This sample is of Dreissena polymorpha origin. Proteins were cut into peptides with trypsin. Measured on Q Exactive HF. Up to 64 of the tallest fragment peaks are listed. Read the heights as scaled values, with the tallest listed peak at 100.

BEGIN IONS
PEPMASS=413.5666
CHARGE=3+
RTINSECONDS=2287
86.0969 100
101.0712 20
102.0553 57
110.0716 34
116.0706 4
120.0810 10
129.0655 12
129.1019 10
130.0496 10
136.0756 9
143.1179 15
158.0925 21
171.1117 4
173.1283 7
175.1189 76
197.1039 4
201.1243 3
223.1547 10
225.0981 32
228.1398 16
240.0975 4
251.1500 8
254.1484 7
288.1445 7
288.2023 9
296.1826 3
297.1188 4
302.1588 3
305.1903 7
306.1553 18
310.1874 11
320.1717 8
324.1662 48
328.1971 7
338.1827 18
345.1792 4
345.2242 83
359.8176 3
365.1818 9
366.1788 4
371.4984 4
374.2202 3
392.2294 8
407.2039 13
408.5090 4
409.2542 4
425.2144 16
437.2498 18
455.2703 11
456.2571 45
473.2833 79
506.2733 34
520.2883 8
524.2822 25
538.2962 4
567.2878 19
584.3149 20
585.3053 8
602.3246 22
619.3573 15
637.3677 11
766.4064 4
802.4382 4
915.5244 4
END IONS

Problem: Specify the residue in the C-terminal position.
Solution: Residue: arginine (R).

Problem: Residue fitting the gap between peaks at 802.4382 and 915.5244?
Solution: Observed 113.0862, residue mass 113.0841, matched to leucine or isoleucine (L/I).

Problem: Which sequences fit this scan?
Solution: VSHISLEQGIR
Reliability: 99%
Lower-ranked matches: none close

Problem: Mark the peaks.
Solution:
ion	m/z
L/I immonium	86.0969
Q immonium	101.0712
E immonium	102.0553
H immonium	110.0716
int(GI-CO)	143.1179
y_1-NH3	158.0925
int(GI)	171.1117
int(IS-CO)	173.1283
y_1	175.1189
int(SH-CO)	197.1039
int(IS)	201.1243
int(HI-CO)	223.1547
int(SH)	225.0981
int(HI)	251.1500
y_2	288.2023
b_3-H2O	306.1553
int(SHI-H2O)	320.1717
b_3	324.1662
y_3-NH3	328.1971
int(SHI)	338.1827
y_3	345.2242
a_4	409.2542
int(SHIS)	425.2144
b_4	437.2498
y_4-H2O	455.2703
y_4-NH3	456.2571
y_4	473.2833
b_5-H2O	506.2733
b_5	524.2822
y_5-H2O	584.3149
y_5	602.3246
b_6-H2O	619.3573
b_6	637.3677
b_7	766.4064
y_7	802.4382
y_8	915.5244

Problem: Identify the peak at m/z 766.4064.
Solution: The peak at m/z 766.4064 comes from b_7, that is, the first 7 residues (VSHISLE), charge 1+.